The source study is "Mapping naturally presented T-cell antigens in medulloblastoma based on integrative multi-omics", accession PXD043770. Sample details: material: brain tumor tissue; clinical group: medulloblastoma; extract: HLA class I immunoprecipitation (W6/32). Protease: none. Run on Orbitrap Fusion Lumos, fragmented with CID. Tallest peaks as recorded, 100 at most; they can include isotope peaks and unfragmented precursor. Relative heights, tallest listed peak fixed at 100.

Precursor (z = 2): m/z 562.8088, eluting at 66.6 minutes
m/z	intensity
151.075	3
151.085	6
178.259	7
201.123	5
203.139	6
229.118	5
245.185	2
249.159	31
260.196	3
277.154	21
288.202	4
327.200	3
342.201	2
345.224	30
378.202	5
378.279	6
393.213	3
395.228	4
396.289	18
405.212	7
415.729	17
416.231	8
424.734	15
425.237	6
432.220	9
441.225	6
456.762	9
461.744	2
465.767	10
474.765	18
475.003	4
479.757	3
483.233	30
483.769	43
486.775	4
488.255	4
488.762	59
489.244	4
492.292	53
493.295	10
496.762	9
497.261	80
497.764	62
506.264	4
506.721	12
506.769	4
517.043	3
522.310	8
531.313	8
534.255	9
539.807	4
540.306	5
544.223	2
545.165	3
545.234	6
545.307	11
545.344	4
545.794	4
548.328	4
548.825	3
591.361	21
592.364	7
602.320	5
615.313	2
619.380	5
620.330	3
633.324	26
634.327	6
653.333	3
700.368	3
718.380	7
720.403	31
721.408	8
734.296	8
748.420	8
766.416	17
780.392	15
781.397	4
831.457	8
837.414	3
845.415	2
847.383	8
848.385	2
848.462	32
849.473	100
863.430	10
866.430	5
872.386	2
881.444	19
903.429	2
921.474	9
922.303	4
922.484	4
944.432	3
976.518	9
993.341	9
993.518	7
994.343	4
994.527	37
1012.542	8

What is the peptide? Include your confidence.
LYQEVFGRL (confident)

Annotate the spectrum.
497.261 b8++
497.764 b8++ 13C
492.292 y4
848.462 y7
249.159 a2
720.403 y6
345.224 y3
633.324 b5
277.154 b2
591.361 y5
415.729 y7-H2O++
780.392 b6
424.734 y7++
493.295 y4 13C
534.255 b4
721.408 y6 13C
416.231 y7-H2O++ 13C
592.364 y5 13C
993.518 b8
405.212 b3
634.327 b5 13C
425.237 y7++ 13C
488.255 b8-H2O++
506.769 y8++ 13C
288.202 y2
506.264 y8++
781.397 b6 13C
837.414 b7
615.313 b5-H2O
Another precursor seems to contribute: IYTKIM[Oxidation]DLI/2 at m/z 563.31, with y2 245.185, b3 378.202, b5 619.380, y5 620.330, b6 766.416, y7 849.473, b7 881.444, b8 994.527, y8 1012.542